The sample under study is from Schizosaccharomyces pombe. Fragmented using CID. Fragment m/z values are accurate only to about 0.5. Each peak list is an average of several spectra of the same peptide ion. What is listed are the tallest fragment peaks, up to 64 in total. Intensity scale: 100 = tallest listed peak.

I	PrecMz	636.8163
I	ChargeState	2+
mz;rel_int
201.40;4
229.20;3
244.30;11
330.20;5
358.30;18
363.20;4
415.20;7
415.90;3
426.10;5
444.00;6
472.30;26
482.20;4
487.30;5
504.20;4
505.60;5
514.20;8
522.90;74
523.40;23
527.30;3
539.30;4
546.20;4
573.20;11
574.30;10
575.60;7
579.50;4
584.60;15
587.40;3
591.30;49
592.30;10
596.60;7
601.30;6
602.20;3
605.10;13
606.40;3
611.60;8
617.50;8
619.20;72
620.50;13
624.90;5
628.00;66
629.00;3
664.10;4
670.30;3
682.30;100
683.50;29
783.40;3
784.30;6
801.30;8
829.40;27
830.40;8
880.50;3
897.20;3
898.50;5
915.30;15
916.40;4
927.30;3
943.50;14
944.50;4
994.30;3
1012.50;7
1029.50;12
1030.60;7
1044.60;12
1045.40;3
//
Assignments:
y_2 244.30
y_3 358.30
y_4 472.30
y_6 682.30
y_7 829.40
y_8 943.50
y_9 1044.60
y_9^2 522.90
b_2 229.20
b_3 330.20
b_5 591.30
b_7 801.30
b_8 915.30
b_9 1029.50
b_4-H2O 426.10
b_5-H2O 573.20
b_6-H2O 670.30
b_7-H2O 783.40
b_7-NH3 784.30
b_8-NH3 898.50
b_9-NH3 1012.50
p-H2O^2 628.00
b_5+i 592.30
y_7+i 830.40
b_8+i 916.40
y_8+i 944.50
b_9+i 1030.60
y_9+i 1045.40
Sequences that fit:
  DITNM(ox)PLNNPK	99%
Molecular formula: C53H89N15O19S
Theoretical neutral mass: 1271.6180 Da
Explained intensity: 63%
Cleavages seen: 7 of 10
Species: Schizosaccharomyces pombe